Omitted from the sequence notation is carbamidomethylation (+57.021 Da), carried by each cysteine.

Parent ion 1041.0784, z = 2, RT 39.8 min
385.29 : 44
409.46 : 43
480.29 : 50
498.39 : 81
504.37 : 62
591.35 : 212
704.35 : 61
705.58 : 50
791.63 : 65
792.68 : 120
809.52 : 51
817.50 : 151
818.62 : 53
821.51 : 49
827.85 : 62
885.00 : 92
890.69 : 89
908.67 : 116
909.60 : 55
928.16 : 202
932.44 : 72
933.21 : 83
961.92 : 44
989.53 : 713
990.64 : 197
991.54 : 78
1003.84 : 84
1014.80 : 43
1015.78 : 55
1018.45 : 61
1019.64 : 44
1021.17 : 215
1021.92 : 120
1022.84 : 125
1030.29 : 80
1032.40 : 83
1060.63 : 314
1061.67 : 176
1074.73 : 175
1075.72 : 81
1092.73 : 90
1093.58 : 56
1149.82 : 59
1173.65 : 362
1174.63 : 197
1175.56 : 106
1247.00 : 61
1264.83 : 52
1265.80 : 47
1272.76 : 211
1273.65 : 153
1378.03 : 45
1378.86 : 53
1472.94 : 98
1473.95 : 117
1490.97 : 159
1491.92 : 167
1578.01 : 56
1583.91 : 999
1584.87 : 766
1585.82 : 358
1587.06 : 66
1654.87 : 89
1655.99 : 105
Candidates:
1. IISLAPDVVLAGDLISDDVR, 99%
Theoretical neutral mass: 2080.1416 Da | Precursor error: +0.3 ppm | Explained intensity: 77% | Precursor neutral mass: 2080.142 Da | Order not shown by the fragments: S3-L4, P6-V8, D17-R20
What each peak is:
y4: 504.37
y5: 591.35
y6: 704.35
y7: 817.50
y8: 932.44
y9: 989.53
y10: 1060.63
y11: 1173.65
y12: 1272.76
y15: 1583.91
y15++: 792.68
y16: 1654.87
y18++: 928.16
b5: 498.39
b8: 809.52
b9: 908.67
b11: 1092.73
b12: 1149.82
b13: 1264.83
b14: 1378.03
b15: 1490.97
b16: 1578.01
b4-H2O: 409.46
b5-H2O: 480.29
b8-H2O: 791.63
b9-H2O: 890.69
b11-H2O: 1074.73
b15-H2O: 1472.94
prec-H2O++: 1032.40
y7 13C: 818.62
b9 13C: 909.60
y9 13C: 990.64
y10 13C: 1061.67
b11-H2O 13C: 1075.72
b11 13C: 1093.58
y11 13C: 1174.63
b13 13C: 1265.80
y12 13C: 1273.65
b15 13C: 1491.92
y15 13C: 1584.87
y16 13C: 1655.99

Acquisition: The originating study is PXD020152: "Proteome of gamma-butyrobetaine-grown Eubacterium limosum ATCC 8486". The specimen is from Eubacterium limosum. Sample conditions: strain: ATCC 8486; genome: CP019962.1; material: cells; treatment: gamma-butyrobetaine as growth substrate; dose: 50 mM; medium: defined anaerobic low salt medium. The proteins had been digested by trypsin. The experiment used Orbitrap Fusion as its mass spectrometer. The fragment scans are low resolution (about ±0.5 m/z).